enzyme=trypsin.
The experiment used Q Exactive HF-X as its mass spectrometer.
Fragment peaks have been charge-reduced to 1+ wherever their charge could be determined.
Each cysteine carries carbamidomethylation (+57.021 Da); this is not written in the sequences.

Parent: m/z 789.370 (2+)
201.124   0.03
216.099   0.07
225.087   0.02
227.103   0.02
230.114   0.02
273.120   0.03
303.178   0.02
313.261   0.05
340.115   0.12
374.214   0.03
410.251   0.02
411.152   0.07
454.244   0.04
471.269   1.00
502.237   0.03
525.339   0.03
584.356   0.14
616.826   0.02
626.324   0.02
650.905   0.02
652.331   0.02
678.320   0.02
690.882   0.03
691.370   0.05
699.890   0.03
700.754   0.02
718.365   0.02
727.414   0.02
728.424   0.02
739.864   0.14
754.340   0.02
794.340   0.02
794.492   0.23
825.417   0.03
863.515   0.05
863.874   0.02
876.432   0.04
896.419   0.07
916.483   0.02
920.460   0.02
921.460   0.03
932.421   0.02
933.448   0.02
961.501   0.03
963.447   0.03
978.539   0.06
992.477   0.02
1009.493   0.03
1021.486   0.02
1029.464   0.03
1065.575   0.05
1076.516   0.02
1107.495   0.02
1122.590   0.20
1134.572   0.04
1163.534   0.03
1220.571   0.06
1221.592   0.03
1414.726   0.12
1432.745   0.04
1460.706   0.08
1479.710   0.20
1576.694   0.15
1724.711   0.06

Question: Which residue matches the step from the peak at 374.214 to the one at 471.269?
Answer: Measured gap 97.055 versus residue mass 97.053: a match to proline (P).

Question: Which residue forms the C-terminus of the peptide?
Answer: Arginine (R)

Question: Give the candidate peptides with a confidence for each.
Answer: AASQGSDS(ph)PLLPAQR
Conf.: 99%

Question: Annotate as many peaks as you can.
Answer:
int. SQ: 216.099
b3: 230.114
int. SQG: 273.120
y2: 303.178
y3: 374.214
y4-17: 454.244
y4: 471.269
y5: 584.356
y7: 794.492
y8-98: 863.515
b10-98: 896.419
y9-98: 978.539
b11-98: 1009.493
y10-98: 1065.575
y9: 1076.516
y11-98: 1122.590
y11: 1220.571